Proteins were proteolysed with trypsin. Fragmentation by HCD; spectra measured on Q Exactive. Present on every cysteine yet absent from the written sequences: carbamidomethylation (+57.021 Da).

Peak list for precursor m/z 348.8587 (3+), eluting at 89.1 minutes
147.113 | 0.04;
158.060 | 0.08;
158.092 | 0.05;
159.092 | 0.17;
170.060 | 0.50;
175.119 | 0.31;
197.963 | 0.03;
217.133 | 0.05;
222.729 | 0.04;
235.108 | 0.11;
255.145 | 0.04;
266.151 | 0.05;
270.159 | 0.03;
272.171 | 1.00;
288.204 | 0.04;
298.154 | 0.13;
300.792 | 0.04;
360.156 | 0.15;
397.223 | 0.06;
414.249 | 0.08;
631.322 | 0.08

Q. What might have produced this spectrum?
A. WKVPFDPR - 98%

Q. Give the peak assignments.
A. [(158.092, "b2++"), (159.092, "W immonium"), (175.119, "y1"), (255.145, "y2-NH3"), (272.171, "y2"), (298.154, "b2-NH3"), (360.156, "internal PFD"), (397.223, "b3-NH3"), (414.249, "b3"), (631.322, "y5")]